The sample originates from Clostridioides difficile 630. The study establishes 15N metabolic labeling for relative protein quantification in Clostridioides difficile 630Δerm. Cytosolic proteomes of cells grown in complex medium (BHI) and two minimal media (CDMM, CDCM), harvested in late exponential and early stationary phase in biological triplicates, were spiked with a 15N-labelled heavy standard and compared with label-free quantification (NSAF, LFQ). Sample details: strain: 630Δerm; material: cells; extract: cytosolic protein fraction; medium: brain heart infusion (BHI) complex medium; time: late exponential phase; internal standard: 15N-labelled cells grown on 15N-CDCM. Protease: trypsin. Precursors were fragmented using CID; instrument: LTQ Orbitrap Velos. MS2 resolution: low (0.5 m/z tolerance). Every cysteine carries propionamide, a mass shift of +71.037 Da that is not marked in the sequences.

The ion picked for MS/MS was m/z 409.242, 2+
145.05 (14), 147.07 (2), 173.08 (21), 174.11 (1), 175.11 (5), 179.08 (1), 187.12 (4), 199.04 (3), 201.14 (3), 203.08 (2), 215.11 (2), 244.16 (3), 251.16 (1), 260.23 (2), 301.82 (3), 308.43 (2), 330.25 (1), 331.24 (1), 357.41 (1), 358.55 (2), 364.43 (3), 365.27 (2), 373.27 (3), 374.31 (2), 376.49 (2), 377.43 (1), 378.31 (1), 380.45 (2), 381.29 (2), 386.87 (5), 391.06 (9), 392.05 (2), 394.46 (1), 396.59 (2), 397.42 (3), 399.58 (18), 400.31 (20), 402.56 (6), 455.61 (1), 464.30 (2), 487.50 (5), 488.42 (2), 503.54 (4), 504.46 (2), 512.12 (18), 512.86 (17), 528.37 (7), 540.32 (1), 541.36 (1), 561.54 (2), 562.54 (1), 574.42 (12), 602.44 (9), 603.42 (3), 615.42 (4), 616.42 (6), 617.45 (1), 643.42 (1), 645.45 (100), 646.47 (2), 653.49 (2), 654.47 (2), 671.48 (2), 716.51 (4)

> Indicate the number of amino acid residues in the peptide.
A total of 8 residues.

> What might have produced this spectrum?
TAASNILK
Chance of being right: 99%

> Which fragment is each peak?
145.05 is a(2); 147.07 is y(1); 173.08 is b(2); 244.16 is b(3); 373.27 is y(3); 400.31 is precursor-H2O 2+; 487.50 is y(4); 488.42 is y(4) isotope; 574.42 is y(5); 645.45 is y(6); 646.47 is y(6) isotope; 671.48 is b(7); 716.51 is y(7)